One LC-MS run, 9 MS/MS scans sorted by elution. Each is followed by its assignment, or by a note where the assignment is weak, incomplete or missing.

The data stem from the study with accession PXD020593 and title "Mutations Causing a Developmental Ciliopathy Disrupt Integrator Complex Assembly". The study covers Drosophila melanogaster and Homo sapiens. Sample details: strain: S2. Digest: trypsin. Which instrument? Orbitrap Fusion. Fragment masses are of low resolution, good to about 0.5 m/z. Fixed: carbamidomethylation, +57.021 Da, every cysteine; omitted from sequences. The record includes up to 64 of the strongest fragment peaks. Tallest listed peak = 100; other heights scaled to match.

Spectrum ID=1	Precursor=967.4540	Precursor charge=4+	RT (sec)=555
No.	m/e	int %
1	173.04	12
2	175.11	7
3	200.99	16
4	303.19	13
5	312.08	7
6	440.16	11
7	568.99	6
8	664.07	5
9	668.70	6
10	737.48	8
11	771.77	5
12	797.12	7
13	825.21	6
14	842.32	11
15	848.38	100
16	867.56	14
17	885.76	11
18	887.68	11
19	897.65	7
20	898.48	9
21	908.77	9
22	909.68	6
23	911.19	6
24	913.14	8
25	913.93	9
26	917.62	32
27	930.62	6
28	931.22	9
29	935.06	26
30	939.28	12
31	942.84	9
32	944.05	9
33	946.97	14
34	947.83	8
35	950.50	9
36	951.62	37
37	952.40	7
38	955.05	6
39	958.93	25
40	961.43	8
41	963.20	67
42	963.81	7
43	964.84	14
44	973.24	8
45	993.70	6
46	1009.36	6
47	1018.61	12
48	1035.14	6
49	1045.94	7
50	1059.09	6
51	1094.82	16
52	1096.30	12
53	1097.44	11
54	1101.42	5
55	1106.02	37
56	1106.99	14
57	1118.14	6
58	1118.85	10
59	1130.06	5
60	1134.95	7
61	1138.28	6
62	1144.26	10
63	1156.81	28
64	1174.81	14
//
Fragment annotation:
175.11,y1
303.19,y2
440.16,y3
1106.02,y17++
1174.81,y18++
848.38,y20+++
885.76,y21+++
1018.61,y24+++
200.99,b2
961.43,b9
1138.28,b20++
312.08,b3-H2O
173.04,a2
963.20,precursor-H2O++++
Candidate: LSEANANNM(ox)NHLPPHPQQQHQQQQQQQQQHQR
Reliability: confident

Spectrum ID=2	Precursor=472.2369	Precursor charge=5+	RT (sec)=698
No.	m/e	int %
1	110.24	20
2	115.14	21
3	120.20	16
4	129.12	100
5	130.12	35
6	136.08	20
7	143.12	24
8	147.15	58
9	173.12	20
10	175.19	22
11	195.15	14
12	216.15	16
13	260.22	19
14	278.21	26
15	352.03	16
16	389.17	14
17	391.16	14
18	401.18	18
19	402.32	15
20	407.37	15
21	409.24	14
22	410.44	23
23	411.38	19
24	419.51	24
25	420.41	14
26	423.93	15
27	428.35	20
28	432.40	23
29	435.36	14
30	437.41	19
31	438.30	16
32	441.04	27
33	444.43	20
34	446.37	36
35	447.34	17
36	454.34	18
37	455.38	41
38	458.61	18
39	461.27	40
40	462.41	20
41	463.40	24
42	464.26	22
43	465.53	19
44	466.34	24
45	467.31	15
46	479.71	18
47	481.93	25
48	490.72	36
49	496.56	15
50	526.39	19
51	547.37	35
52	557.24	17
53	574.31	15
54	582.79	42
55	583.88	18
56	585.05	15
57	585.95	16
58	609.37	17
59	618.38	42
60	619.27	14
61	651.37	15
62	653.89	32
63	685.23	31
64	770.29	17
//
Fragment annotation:
147.15,y1
278.21,y2
391.16,y3
461.27,y7++
547.37,y9++
582.79,y10++
618.38,y11++
653.89,y12++
216.15,b2
609.37,b5
455.38,b9++
490.72,b10++
526.39,b11++
129.12,y1-H2O
110.24,imm H
Candidate: SQQQHAASAAAAAATAHQQHLMK
Reliability: confident

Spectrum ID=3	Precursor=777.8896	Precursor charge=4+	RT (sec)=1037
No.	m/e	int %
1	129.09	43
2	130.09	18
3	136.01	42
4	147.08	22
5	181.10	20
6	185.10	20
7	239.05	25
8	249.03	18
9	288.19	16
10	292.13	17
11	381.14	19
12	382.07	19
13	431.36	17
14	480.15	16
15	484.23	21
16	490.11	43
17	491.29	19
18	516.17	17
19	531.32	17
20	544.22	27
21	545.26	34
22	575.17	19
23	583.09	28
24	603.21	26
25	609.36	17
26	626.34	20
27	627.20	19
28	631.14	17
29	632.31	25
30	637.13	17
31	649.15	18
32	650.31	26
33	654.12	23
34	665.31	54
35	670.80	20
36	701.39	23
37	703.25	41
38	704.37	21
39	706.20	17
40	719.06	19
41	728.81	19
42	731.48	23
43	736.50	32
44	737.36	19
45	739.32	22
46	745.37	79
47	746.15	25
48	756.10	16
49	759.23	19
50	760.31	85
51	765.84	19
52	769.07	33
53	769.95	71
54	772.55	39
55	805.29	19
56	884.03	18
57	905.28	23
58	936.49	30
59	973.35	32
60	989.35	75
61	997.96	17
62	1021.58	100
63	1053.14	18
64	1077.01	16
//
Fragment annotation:
147.08,y1
905.28,y8
736.50,y13++
805.29,y14++
665.31,y17+++
249.03,b2
490.11,b4
603.21,b5
731.48,b6
654.12,b16+++
129.09,y1-H2O
575.17,y10++ or a5
136.01,imm Y
491.29,b4 iso1
Candidate: (pyro)-QHLQLQQQQQQQHPPEPFGGQQPYKK
Reliability: probable

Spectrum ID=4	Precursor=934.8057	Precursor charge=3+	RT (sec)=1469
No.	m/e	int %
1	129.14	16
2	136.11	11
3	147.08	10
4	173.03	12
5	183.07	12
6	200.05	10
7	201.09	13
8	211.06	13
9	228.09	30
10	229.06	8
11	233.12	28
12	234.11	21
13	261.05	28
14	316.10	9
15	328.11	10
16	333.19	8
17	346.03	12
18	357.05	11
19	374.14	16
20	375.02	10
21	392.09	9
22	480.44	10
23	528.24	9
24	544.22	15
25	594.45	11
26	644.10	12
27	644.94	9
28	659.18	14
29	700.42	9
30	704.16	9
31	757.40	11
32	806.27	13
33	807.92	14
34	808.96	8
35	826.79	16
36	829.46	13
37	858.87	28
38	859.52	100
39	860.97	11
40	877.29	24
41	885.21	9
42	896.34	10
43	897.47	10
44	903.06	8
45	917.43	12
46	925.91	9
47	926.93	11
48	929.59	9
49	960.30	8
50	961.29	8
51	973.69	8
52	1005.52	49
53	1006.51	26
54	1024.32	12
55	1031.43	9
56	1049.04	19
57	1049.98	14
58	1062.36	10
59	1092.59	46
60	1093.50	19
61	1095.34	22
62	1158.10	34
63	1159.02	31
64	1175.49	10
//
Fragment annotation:
147.08,y1
333.19,y3
704.16,y6
1062.36,y9
1175.49,y10
877.29,y15++
1005.52,y17++
1049.04,y18++
1092.59,y19++
1158.10,y20++
859.52,y22+++
228.09,b2
594.45,b10++
129.14,y1-H2O
316.10,y3-NH3
211.06,b2-NH3
200.05,a2
136.11,imm Y
Candidate: INPYMSSPCHVEVILTEKEELVSK
Reliability: confident

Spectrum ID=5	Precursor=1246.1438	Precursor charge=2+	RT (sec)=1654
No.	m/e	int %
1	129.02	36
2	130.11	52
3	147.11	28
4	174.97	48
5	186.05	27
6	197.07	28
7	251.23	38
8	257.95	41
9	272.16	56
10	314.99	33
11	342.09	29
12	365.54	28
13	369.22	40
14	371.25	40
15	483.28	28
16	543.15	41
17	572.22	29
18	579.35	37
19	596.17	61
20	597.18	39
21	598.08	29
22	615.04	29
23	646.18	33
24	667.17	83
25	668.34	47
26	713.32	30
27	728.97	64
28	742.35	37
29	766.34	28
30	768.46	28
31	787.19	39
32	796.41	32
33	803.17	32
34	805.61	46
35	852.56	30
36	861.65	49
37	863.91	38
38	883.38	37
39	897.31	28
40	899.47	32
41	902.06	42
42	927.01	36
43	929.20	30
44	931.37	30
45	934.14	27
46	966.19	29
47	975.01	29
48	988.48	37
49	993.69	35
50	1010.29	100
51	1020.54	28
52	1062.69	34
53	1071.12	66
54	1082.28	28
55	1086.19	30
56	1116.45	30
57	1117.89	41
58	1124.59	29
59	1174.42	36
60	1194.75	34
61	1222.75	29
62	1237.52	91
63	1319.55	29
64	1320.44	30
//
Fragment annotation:
174.97,y1
272.16,y2
596.17,y5
667.17,y6
796.41,y7
897.31,y8
1010.29,y9
1222.75,y11
1319.55,y12
728.97,y13++
975.01,y17++
257.95,b2
371.25,b3
543.15,b5
668.34,y6 iso1
1320.44,y12 iso1
Candidate: EQLATFTEDHPVLLTEAPLNPR
Reliability: confident

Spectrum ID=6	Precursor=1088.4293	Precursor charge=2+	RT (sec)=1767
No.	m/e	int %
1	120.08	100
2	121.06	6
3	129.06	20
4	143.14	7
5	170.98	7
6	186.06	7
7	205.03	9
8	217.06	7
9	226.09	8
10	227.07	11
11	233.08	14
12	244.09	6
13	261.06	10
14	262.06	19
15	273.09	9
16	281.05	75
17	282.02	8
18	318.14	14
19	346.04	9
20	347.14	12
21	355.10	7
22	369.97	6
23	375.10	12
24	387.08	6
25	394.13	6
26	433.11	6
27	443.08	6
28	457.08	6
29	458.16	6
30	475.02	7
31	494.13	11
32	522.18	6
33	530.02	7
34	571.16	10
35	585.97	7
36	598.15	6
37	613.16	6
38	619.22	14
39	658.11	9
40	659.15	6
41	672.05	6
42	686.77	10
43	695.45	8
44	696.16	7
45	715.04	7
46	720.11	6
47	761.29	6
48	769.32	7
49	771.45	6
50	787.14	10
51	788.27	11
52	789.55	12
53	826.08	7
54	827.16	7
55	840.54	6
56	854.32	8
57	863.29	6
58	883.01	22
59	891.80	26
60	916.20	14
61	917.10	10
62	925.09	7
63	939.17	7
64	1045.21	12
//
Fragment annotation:
281.05,y2
394.13,y3
598.15,y5
226.09,b2
355.10,b3
571.16,b5
658.11,b6
787.14,b7
916.20,b8
1045.21,b9
891.80,b16++
433.11,y4-H2O
769.32,b7-H2O
120.08,imm F
917.10,b8 iso1
Candidate: KPESESEEEDDDMGFGLFD
Reliability: confident

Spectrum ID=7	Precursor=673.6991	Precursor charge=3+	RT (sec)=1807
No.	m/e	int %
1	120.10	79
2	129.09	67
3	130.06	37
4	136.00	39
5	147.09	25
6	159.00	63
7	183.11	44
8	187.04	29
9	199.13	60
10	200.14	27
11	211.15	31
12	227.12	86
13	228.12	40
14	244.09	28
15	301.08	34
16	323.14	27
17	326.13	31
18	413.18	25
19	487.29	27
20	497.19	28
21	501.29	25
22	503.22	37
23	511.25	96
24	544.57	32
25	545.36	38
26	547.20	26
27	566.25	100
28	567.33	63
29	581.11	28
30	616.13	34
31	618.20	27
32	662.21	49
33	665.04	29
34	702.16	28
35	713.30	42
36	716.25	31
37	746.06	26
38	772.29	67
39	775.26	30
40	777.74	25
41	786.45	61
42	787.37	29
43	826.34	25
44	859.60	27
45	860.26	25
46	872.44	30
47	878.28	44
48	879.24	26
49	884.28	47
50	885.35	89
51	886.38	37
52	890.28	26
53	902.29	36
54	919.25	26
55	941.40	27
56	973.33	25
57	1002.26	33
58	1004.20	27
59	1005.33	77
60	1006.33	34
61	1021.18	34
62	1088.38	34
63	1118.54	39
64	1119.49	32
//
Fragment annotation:
503.22,y5
616.13,y6
772.29,y8
885.35,y9
746.06,y14++
860.26,y16++
941.40,y17++
301.08,b2
884.28,b7
1021.18,b8
702.16,b12++
244.09,y2-H2O
1004.20,b8-NH3
136.00,imm Y
886.38,y9 iso1
Candidate: HYLDQLNHILGVLGSPSR
Reliability: confident

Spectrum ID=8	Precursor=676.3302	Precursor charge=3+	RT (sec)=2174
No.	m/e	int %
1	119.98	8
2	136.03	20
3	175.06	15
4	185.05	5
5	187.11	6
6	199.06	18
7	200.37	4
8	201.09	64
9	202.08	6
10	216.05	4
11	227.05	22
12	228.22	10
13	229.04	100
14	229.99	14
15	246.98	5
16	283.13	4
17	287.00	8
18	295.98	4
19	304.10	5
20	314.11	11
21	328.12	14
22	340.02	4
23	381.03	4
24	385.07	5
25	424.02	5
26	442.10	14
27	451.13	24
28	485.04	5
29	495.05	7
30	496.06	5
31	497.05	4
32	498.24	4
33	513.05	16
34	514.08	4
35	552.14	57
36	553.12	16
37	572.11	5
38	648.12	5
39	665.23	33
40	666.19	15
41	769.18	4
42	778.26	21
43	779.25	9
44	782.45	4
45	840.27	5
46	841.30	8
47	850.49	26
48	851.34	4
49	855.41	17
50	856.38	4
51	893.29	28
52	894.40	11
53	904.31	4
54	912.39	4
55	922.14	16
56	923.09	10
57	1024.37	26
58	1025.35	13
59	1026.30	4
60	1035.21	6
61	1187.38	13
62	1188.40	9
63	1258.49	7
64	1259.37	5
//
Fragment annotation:
175.06,y1
304.10,y2
451.13,y3
552.14,y4
665.23,y5
778.26,y6
893.29,y7
1024.37,y8
513.05,y8++
1187.38,y9
1258.49,y10
850.49,y14++
229.04,b2
328.12,b3
769.18,b7
840.27,b8
287.00,y2-NH3
648.12,y5-NH3
841.30,y14-H2O++
201.09,a2
119.98,imm F
136.03,imm Y
553.12,y4 iso1
666.19,y5 iso1
779.25,y6 iso1
894.40,y7 iso1
1025.35,y8 iso1
1188.40,y9 iso1
1259.37,y10 iso1
Candidate: DLVPESQAYMDLLTFER
Reliability: confident

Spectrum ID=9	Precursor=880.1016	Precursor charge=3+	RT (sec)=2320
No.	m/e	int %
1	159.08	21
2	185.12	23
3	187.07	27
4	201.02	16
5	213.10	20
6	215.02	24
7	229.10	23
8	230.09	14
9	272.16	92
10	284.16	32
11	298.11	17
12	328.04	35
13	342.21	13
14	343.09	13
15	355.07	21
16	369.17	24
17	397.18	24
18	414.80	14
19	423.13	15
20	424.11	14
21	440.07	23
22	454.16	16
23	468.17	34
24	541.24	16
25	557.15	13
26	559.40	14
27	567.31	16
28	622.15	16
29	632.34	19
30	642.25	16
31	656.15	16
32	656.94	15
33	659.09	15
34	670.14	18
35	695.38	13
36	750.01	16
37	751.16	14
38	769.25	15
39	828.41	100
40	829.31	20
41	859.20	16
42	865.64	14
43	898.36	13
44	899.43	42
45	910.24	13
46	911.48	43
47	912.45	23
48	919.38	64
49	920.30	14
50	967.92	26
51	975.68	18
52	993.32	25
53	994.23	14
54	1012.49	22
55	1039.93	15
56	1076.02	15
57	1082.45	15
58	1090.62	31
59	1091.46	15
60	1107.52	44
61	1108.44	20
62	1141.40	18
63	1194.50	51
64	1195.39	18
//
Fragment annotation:
272.16,y2
369.17,y3
185.12,y3++
1012.49,y10
1141.40,y11
342.21,b3
828.41,y17-H2O++
Candidate: DEPPPSGGGGGGGSAGFLEPPAALPPPPR
Reliability: possible